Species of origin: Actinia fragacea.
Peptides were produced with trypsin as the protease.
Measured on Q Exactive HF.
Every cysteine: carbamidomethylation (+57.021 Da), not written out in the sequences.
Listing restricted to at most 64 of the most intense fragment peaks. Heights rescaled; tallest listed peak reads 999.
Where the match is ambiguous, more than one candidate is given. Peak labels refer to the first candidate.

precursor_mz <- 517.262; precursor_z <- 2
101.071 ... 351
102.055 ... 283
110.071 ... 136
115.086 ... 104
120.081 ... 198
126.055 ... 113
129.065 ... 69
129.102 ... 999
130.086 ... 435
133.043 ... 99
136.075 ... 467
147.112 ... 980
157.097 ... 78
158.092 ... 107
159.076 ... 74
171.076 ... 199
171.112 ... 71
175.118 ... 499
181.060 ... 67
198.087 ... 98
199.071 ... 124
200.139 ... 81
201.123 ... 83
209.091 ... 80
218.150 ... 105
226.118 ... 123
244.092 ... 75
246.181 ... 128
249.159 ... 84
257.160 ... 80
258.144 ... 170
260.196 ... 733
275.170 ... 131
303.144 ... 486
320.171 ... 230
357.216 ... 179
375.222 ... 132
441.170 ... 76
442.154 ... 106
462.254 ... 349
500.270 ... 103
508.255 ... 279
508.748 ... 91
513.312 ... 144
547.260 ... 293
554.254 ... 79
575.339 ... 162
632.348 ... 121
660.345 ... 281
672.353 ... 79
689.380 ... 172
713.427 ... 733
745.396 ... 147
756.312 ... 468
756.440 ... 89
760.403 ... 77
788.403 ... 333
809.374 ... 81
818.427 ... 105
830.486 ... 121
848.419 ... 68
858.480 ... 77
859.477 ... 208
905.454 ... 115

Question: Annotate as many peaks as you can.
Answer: 147.11 (y1), 260.20 (y2), 375.22 (y3), 462.25 (y4), 575.34 (y5), 689.38 (y6), 818.43 (y7), 905.45 (y8), 129.10 (y1-H2O), 130.09 (y1-NH3), 357.22 (y3-H2O), 672.35 (y6-NH3), 198.09 (b2-H2O), 199.07 (b2-NH3), 441.17 (b4-H2O), 442.15 (b4-NH3), 554.25 (b5-H2O), 756.31 (b7-H2O), 101.07 (a1), 508.26 (parent-H2O++), 508.75 (parent-NH3++), 102.06 (E immonium)

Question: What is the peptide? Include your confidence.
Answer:
- QSENLSDIK (prob. 99%)

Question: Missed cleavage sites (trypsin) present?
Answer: Missed cleavages: none.

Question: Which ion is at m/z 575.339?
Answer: The annotation at m/z 575.339 is y5, which stands for the last 5 residues (LSDIK), charge 1+.